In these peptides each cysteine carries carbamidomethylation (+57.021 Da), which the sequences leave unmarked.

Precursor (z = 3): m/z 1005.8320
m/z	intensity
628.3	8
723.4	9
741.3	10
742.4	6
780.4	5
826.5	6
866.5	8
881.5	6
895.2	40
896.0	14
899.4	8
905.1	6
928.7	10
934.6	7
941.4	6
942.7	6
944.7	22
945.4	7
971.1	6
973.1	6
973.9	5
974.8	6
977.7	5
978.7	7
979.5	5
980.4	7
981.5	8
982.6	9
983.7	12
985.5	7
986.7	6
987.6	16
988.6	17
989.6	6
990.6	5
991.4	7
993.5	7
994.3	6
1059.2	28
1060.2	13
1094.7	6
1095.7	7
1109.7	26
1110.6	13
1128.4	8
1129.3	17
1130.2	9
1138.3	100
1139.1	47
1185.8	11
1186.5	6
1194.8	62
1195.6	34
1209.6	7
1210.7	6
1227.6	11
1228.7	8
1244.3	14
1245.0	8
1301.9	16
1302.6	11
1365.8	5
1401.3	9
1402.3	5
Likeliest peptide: TLAQDVLGTTQVPYGDEVFDFGKPFE[Methyl]K (outside chance); alternatively TLAQDVLGTTQVPYGDE[Methyl]VFDFGKPFEK (outside chance)
Precursor neutral mass: 3014.474 Da
Labelled peaks under the best match: 628.3 (b_6), 723.4 (b_7-18), 741.3 (b_7), 742.4 (b_7 isotope), 780.4 (b_8-18), 866.5 (y_7), 881.5 (b_9-18), 895.2 (y_15(2+) or b_17(2+)), 899.4 (b_9), 944.7 (y_16(2+) or b_18(2+)), 981.5 (y_8), 982.6 (b_10-18), 1059.2 (y_18(2+)), 1109.7 (y_19(2+)), 1128.4 (y_9 or b_11), 1138.3 (y_20(2+)), 1185.8 (y_21-18(2+)), 1194.8 (y_21(2+)), 1227.6 (y_10 or b_12), 1244.3 (y_22(2+)), 1301.9 (y_23(2+)), 1365.8 (y_24(2+)), 1401.3 (y_25(2+))

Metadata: The study profiles the proteome of Salmonella enterica serovar Typhimurium cells infected with the giant phage SPN3US. It compares them with an uninfected culture at 20 minutes post infection. Each sample's gel lane was cut into six slices that were analysed separately. The protease here was trypsin. MS used: LTQ Orbitrap Velos. Expect fragment mass errors of up to 0.5 m/z.